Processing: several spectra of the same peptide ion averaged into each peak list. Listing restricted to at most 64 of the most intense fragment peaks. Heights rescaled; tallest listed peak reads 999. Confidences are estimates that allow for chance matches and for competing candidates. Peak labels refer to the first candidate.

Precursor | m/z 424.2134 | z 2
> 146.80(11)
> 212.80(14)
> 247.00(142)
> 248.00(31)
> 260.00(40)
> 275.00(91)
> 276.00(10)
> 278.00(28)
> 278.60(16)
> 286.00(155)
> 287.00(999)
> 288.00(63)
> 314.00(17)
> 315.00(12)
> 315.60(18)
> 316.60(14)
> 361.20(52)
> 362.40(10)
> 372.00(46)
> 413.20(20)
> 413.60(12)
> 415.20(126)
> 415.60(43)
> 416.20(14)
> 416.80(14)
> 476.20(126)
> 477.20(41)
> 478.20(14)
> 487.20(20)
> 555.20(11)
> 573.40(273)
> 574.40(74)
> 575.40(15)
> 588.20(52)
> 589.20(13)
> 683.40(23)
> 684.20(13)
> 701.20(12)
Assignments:
- y2, 260.00
- y3, 361.20
- y4, 476.20
- y5, 573.40
- y5^2, 287.00
- b2, 275.00
- b3, 372.00
- b5, 588.20
- b6-18, 683.40
- a2, 247.00
- precursor-18^2, 415.20
- y3+i, 362.40
- y4+i, 477.20
- y5+i, 574.40
- b5+i, 589.20
Peptide candidates:
- E[Glu->pyro-Glu]YPDTLK | confident, 99%
Protein match: Myoglobin (mb, Q6VN46)
Residues: 32-38
Taxon: Danio rerio
Stretches of unproven order: E1-Y2, L6-K7

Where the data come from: The sample was sourced from Danio rerio. Spectra were acquired by CID fragmentation. Fragment masses are of low resolution, good to about 0.5 m/z.